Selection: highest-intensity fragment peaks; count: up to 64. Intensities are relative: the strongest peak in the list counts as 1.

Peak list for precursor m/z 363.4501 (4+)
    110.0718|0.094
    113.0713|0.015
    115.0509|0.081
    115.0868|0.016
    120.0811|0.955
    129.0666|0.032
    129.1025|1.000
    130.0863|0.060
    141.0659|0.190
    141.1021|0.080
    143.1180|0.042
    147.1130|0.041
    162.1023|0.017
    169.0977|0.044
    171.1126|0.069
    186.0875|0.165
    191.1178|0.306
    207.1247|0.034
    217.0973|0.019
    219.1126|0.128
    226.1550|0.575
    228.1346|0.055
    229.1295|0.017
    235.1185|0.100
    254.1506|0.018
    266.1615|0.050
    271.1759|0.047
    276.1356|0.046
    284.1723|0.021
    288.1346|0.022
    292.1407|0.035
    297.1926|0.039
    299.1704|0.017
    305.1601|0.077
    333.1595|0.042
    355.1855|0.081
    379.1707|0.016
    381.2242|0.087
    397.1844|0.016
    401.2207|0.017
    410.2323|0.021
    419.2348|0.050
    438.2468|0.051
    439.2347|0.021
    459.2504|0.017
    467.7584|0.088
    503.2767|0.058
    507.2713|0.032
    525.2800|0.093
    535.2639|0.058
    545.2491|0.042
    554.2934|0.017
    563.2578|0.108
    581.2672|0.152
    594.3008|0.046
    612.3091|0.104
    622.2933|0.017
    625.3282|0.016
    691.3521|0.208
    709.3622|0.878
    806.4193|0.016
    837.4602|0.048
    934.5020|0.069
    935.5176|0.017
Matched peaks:
mz,ion
147.1130,y1
284.1723,y2
381.2242,y3
191.1178,y3++
438.2468,y4
525.2800,y5
612.3091,y6
709.3622,y7
355.1855,y7++
837.4602,y8
419.2348,y8++
934.5020,y9
467.7584,y9++
503.2767,y10++
171.1126,b2
228.1346,b3
299.1704,b4
507.2713,b11++
129.1025,y1-H2O
130.0863,y1-NH3
266.1615,y2-H2O
594.3008,y6-H2O
691.3521,y7-H2O
410.2323,y8-H2O++
459.2504,y9-NH3++
143.1180,a2
271.1759,a4
115.0509,int. GG
129.0666,int. GA
141.1021,int. AP-CO
169.0977,int. AP
186.0875,int. GGA
207.1247,int. PH-CO
219.1126,int. AF
226.1550,int. PK
235.1185,int. PH
276.1356,int. GAF
292.1407,int. GPH
297.1926,int. APK
379.1707,int. SGPH
554.2934,int. PKPSSG
563.2578,int. PSSGPH
110.0718,Imm-H
120.0811,Imm-F
Proposed peptide: LGGAFAPKPSSGPHK
Match confidence: almost certain
Runners-up: none found
Modified residues: none
Chemical formula: C66H103N19O18
Calculated monoisotopic mass: 1449.7728 Da
Intensity explained: 88%
Bonds covered: 13 of 14
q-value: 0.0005
Neutral mass: 1449.771 Da
Order not fixed by the main ion series: L1-G2

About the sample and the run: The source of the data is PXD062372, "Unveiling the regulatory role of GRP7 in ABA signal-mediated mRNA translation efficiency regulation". organism=Arabidopsis thaliana. Conditions of this sample: material: seedlings, 3 days old; strain: Col-0; genotype: pACTIN2::FLAG-eL18y transgenic; extract: anti-FLAG immunoprecipitate; method: in-gel digest, nanoLC-MS/MS Q Exactive. Proteins were proteolysed with trypsin. The spectra were recorded with HCD fragmentation.